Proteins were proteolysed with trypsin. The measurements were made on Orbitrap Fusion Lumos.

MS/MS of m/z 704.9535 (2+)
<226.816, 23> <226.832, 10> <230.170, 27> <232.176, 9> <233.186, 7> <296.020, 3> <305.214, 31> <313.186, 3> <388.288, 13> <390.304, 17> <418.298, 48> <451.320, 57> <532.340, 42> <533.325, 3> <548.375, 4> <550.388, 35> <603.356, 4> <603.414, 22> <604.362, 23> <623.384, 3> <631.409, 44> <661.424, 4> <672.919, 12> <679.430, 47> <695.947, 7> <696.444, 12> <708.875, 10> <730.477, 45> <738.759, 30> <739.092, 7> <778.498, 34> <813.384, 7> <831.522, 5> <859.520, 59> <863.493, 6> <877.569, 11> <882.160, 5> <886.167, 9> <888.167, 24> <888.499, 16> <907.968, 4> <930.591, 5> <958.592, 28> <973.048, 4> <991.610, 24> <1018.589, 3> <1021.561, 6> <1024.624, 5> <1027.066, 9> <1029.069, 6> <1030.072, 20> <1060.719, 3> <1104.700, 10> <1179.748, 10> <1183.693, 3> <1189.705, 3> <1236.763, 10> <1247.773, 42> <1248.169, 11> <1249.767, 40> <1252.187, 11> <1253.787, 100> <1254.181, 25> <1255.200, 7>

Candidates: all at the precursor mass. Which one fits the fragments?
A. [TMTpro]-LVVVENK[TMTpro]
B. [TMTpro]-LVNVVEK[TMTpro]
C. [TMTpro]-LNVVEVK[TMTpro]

C - [TMTpro]-LNVVEVK[TMTpro].

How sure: almost certain, 99%
Marked peaks:
  451.320 y1
  550.388 y2
  679.430 y3
  778.498 y4
  877.569 y5
  991.610 y6
  418.298 b1
  532.340 b2
  631.409 b3
  730.477 b4
  859.520 b5
  958.592 b6
  661.424 y3-H2O
  390.304 a1
  603.414 a3
  831.522 a5
  930.591 a6
  695.947 prec-H2O^2
  696.444 prec-NH3^2
  313.186 internal NVV
  305.214 whole tag